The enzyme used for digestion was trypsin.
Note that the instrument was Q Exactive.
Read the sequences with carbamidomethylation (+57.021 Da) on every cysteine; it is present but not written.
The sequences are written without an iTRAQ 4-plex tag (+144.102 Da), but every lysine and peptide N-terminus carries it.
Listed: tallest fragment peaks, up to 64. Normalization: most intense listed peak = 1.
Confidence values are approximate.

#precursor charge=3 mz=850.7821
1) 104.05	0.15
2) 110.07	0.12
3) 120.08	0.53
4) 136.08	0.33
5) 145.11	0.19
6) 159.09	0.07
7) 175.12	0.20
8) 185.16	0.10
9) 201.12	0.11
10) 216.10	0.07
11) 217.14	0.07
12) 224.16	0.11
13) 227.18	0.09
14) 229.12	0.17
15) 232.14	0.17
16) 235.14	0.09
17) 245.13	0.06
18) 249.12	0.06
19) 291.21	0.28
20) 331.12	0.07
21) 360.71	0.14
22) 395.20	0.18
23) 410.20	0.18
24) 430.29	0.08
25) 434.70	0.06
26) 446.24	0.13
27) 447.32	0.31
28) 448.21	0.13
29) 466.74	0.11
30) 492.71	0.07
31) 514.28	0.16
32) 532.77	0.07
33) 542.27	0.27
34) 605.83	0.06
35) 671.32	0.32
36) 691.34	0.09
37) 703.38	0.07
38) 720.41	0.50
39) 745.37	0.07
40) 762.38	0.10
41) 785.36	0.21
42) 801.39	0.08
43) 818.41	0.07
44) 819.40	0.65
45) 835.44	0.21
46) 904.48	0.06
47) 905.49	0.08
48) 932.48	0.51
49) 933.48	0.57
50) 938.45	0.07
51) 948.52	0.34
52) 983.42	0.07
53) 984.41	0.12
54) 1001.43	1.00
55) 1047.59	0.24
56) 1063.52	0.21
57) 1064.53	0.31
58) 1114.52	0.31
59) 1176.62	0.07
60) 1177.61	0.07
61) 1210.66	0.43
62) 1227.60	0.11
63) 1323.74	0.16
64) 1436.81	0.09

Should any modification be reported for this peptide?
Modifications to report: none.

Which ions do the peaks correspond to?
y1 +K 291.21
y2 +R 447.32
y2++ 224.16
y5 +SAD 720.41
y5++ 360.71
y6 +D 835.44
y7 +I 948.52
y8 +V 1047.59
y9 +Y 1210.66
y9++ 605.83
y10 +I 1323.74
y11 +L 1436.81
b1 +S 232.14
b2 +Y 395.20
b3 +F 542.27
b4 +E 671.32
b5 +N 785.36
b7 +TD 1001.43
b8 +I 1114.52
b9 +L 1227.60
y2-NH3 430.29
y5-NH3 703.38
y6-NH3 818.41
b7-H2O 983.42
b7-NH3 984.41
a3 514.28
internal DI-CO 201.12
internal NT 216.10
internal IL 227.18
internal DI 229.12
internal NTD 331.12
immonium F 120.08
immonium Y 136.08
whole tag 145.11

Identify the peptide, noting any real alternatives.
SYFENTDILIYVIDSADRK
Assignment confidence: firm, 99%

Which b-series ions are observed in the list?
b1, b2, b3, b4, b5, b7, b8 and b9.

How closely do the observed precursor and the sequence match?
The expected m/z is 850.7825, making the error -0.5 ppm.

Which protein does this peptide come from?
ADP-ribosylation factor-like protein 3 (Arl3, Q9WUL7), residues 80 to 98.